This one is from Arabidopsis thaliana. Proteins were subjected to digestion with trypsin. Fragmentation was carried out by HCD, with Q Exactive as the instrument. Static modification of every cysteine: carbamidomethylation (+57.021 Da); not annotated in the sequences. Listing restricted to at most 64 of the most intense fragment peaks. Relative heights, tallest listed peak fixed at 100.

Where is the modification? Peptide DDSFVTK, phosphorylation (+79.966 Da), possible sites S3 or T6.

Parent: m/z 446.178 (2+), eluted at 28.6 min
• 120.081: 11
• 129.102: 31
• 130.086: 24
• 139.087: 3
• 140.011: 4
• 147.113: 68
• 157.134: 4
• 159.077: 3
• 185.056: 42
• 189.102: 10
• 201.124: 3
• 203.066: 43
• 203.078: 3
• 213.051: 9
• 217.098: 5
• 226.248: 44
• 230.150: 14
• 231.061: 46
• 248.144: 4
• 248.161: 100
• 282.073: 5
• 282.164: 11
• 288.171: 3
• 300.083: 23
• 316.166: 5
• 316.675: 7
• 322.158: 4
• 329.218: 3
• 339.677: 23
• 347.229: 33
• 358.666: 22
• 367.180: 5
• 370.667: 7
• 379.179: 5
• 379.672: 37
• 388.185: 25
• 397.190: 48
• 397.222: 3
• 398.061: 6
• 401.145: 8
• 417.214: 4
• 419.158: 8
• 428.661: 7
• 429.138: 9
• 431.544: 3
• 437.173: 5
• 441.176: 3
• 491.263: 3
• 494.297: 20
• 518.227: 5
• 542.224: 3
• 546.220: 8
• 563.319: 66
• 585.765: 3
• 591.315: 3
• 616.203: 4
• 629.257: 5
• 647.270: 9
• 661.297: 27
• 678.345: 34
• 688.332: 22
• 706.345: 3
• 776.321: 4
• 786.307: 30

Compatible with y2 at 248.161, y3 at 347.229 and y4 at 494.297: S3. Not compatible: T6. The location is S3: DDS(+79.97)FVTK.

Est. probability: 99%
Assigned peaks: 248.161: y2, 147.113: y1, 563.319: y5-H3PO4, 397.190: p-H3PO4 2+, 231.061: b2, 203.066: a2, 678.345: y6-H3PO4, 347.229: y3, 129.102: y1-H2O, 661.297: y5, 130.086: y1-NH3, 300.083: b3-H3PO4, 339.677: y6-H3PO4 2+, 494.297: y4, 230.150: y2-H2O, 282.164: y5-H3PO4 2+, 120.081: imm(F), 213.051: b2-H2O, 647.270: b6-H3PO4, 546.220: b5-H3PO4, 398.061: b3, 437.173: p-H2O 2+, 776.321: y6, 329.218: y3-H2O, 201.124: int VT